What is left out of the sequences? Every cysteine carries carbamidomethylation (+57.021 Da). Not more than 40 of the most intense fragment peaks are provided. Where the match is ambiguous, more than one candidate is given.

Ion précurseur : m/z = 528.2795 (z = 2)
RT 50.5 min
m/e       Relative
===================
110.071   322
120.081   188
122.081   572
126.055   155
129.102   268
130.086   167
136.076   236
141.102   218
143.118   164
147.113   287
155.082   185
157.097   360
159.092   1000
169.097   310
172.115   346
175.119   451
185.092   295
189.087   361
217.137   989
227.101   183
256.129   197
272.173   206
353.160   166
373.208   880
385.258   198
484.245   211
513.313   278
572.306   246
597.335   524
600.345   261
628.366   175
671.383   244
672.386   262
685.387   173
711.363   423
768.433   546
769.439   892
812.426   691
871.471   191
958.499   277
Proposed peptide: PSWLAQPEK
Match confidence: 99%
Alternatives: none
Error: -0.3 ppm; Matched intensity: 32%; Backbone bonds with an ion: 6 of 8; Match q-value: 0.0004; Protein match: 5-methyltetrahydropteroyltriglutamate-homocysteine methyltransferase (metE, Q1LD42); Species: Cupriavidus metallidurans; Measured neutral mass: 1054.544 Da
Labelled peaks: 159.092 -> immonium W; 373.208 -> y(3); 157.097 -> a(2); 185.092 -> b(2); 147.113 -> y(1); 958.499 -> y(8); 129.102 -> y(1)-H2O; 572.306 -> y(5); 484.245 -> y(4)-NH3; 871.471 -> y(7); 685.387 -> y(6); 130.086 -> y(1)-NH3; 353.160 -> b(3)-H2O

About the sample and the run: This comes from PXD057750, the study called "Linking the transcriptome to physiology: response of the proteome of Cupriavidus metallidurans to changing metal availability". Source species: Cupriavidus metallidurans CH34. Conditions of this sample: medium: Tris-buffered mineral salt medium with sodium gluconate. Protease: trypsin. Instrument: Orbitrap Exploris 480, HCD.